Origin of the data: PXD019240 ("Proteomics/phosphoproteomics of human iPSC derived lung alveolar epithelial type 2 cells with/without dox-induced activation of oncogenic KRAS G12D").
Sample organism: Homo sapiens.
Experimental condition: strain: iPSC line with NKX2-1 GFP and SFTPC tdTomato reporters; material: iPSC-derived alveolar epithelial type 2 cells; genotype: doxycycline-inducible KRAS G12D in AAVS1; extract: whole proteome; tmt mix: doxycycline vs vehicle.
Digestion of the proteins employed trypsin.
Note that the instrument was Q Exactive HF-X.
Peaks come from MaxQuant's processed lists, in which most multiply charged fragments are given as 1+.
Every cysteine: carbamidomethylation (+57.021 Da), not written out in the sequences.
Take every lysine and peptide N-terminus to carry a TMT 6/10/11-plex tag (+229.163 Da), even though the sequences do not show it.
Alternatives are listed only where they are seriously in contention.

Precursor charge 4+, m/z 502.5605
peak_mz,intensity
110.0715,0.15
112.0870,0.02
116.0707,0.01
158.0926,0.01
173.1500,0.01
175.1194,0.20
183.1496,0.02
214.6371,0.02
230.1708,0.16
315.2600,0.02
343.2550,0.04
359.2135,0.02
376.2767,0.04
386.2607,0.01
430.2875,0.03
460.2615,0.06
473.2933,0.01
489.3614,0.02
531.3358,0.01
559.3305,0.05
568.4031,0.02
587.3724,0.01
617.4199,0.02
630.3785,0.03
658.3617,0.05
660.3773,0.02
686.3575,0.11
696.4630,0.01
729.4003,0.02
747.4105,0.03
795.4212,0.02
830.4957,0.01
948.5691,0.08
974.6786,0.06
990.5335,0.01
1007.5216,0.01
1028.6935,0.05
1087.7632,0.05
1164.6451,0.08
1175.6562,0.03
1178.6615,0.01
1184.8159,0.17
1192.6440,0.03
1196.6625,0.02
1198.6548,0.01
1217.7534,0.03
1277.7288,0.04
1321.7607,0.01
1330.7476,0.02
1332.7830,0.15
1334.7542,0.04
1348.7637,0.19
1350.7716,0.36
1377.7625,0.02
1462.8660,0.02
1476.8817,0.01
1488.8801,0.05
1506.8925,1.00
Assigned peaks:
110.0715 → imm(H)
230.1708 → whole tag
359.2135 → b1
376.2767 → y1
460.2615 → b2
489.3614 → y2
617.4199 → y3
658.3617 → a4
686.3575 → b4
974.6786 → y4
1087.7632 → y5
1184.8159 → y6
Putative peptide: ETPEHPLKQIK
Assignment confidence: very high
Matched intensity: 24% | Bond coverage: 9 of 10 | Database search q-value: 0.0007 | Protein: Cell cycle and apoptosis regulator protein 2 (CCAR2, Q8N163) | Taxon: Homo sapiens | Measured neutral mass: 2006.213 Da | Order taken from the database: P3-E4